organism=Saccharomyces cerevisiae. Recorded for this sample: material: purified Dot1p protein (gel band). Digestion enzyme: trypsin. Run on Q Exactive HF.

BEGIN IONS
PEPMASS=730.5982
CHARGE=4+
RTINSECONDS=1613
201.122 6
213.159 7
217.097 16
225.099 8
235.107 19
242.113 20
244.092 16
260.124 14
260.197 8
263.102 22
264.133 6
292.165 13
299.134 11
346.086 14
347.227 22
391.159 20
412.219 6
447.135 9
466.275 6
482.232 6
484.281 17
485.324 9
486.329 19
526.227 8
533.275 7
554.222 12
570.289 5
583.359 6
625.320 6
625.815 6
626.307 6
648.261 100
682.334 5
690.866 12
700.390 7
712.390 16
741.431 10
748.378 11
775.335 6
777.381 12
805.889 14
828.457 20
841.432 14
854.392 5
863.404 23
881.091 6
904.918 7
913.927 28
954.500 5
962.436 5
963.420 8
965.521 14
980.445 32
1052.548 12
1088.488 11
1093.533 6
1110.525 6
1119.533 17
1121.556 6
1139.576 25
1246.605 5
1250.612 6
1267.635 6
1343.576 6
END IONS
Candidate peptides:
#1 FDQYKPSNITDDDLQSSHSSAVHSLK | 99%
PTMs: none | Molecular formula: C125H191N35O46 | Calculated monoisotopic mass: 2918.3682 Da | Mass error: -1.6 ppm | Intensity explained: 63% | Protein: Morphogenesis-related protein MSB1 (MSB1, P21339) | Species: Saccharomyces cerevisiae | Precursor neutral mass: 2918.364 Da
Marked peaks: 260.20 y2, 347.23 y3, 484.28 y4, 583.36 y5, 741.43 y7, 828.46 y8, 965.52 y9, 1052.55 y10, 1139.58 y11, 570.29 y11^2, 1267.64 y12, 690.87 y13^2, 748.38 y14^2, 805.89 y15^2, 863.40 y16^2, 913.93 y17^2, 1119.53 y21^2, 263.10 b2, 391.16 b3, 554.22 b4, 980.45 b8, 1093.53 b9, 466.28 y4-H2O, 1121.56 y11-H2O, 1250.61 y12-NH3, 625.32 y12-H2O^2, 625.82 y12-NH3^2, 854.39 y16-H2O^2, 904.92 y17-H2O^2, 1110.53 y21-H2O^2, 962.44 b8-H2O, 963.42 b8-NH3, 235.11 a2, 526.23 a4, 201.12 internal SL, 225.10 internal SH, 244.09 internal DQ, 292.17 internal YK, 299.13 internal PSN, 346.09 internal DDD, 412.22 internal PSNI, 447.14 internal TDDD